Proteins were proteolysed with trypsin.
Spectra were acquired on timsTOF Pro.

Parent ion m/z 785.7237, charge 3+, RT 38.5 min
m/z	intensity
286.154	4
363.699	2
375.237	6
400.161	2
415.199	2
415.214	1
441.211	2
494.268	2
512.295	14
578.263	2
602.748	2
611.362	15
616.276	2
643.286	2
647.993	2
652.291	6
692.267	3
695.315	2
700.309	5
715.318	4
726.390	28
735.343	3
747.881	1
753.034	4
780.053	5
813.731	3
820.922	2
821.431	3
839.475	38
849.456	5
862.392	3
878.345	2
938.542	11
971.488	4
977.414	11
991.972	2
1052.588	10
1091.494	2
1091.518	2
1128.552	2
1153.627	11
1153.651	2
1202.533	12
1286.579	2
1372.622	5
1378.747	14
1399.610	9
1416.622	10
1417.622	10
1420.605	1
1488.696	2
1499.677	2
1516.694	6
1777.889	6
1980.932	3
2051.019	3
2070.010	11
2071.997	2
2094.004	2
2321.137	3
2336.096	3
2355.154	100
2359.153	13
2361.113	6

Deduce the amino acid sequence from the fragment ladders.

Precursor m/z = 785.7237, charge = 3+, neutral mass = 2354.149 Da.

The y-ion series, read from the C-terminus, with a start of 19.018 (water plus a proton):
y? 375.237: +356.219 = an unresolved gap
y? 512.295: +137.058 = H
y? 611.362: +99.067 = V
y? 726.390: +115.028 = D
y? 839.475: +113.085 = L/I
y? 938.542: +99.067 = V
y? 1052.588: +114.046 = N
y? 1153.627: +101.039 = T
y? 1378.747: +225.120 = a gap that may be P + Q (this step gives no order)
y? 1777.889: +399.142 = an unresolved gap
y? 2070.010: +292.121 = a gap that may be E + Y (this step gives no order)
MH+ exceeds the last y ion by 285.15, corresponding to a gap that may be E + R, or V + W (this step gives no order)

b ladder (N-terminus first), start = proton (1.007):
b2 286.154: +285.147 = a gap that may be E + R, or V + W (this step gives no order)
b3 415.199: +129.045 = E
b4 578.263: +163.064 = Y
b5 715.318: +137.055 = H
b6 862.392: +147.074 = F
b7 977.414: +115.022 = D
b9 1202.533: +225.119 = a gap that may be P + Q (this step gives no order)
b11 1417.622: +215.089 = a gap that may be N + T, or Q + S (this step gives no order)
b12 1516.694: +99.072 = V
b? 1980.932: +464.238 = an unresolved gap
b? 2094.004: +113.072 = L/I
Subtracting water and the last b ion from MH+: 243.14 = a gap that may be R + S (this step gives no order)

That gives <gap 285.147>EYHFD<gap 225.119>TNVLDVHL<gap 243.14>; these steps do not settle the rest. Each L may be isoleucine.

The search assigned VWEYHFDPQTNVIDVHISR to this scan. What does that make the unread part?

285.147 = VW (calculated 285.148)
225.119 = PQ (calculated 225.111)
243.14 = SR (calculated 243.133)
Whole peptide: calculated 2354.144 Da, measured 2354.149.

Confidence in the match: almost certain, 99%
Fragment matches:
  375.237 y3
  512.295 y4
  611.362 y5
  726.390 y6
  363.699 y6(2+)
  839.475 y7
  938.542 y8
  1052.588 y9
  1153.627 y10
  1378.747 y12
  820.922 y14(2+)
  1777.889 y15
  2070.010 y17
  1128.552 y18(2+)
  286.154 b2
  415.199 b3
  578.263 b4
  715.318 b5
  862.392 b6
  977.414 b7
  1202.533 b9
  652.291 b10(2+)
  1417.622 b11
  1516.694 b12
  1980.932 b16
  2094.004 b17
  643.286 b10-H2O(2+)
  1399.610 b11-H2O
  700.309 b11-H2O(2+)
  1499.677 b12-NH3
  1488.696 a12
  780.053 prec-NH3(3+)
  2355.154 prec
  400.161 internal-HFD
  441.211 internal-PQTN